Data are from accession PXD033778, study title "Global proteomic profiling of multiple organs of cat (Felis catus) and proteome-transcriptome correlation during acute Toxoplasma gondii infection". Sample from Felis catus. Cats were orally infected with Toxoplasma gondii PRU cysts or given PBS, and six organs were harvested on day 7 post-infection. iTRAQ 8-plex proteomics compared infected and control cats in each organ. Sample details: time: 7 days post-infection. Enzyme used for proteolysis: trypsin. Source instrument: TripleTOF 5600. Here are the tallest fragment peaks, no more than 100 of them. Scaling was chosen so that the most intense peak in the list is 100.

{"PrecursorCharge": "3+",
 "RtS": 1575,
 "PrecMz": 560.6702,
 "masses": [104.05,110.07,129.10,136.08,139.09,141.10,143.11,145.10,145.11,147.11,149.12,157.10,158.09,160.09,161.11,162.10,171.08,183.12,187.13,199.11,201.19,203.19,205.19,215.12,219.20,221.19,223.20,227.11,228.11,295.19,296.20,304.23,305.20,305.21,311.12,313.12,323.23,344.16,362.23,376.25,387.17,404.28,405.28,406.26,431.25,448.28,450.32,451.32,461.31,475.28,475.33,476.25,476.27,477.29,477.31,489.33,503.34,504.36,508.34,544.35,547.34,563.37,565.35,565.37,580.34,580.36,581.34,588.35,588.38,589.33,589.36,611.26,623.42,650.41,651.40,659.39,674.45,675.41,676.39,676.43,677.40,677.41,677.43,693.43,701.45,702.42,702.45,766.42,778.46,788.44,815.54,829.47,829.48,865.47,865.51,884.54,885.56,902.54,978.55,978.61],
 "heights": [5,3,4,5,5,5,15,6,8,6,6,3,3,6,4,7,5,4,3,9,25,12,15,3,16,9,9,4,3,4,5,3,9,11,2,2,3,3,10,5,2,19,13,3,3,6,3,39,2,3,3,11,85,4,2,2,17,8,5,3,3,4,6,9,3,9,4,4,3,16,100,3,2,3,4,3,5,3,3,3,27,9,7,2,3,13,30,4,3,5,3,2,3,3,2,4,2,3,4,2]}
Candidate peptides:
#1 [iTRAQ8plex]-GNIIISTPEK[iTRAQ8plex]: secure, 99%
Modifications: an iTRAQ 8-plex tag on the N-terminus and an iTRAQ 8-plex tag on K10 | Theoretical neutral mass: 1679.0079 Da | Intensity explained: 38% | From protein: U5 small nuclear ribonucleoprotein 200 kDa helicase (SNRNP200, A0ABI7YFE0) | Organism: Felis catus | Observed mass: 1678.989 Da | Residues the ladder does not order: none
Explained peaks: 589.36 b3 | 476.27 b2 | 451.32 y1 | 702.45 b4 | 305.21 intact tag | 362.23 b1 | 677.41 y3 | 580.36 y2 | 448.28 a2 | 674.45 a4 | 884.54 b6-H2O | 815.54 b5 | 778.46 y4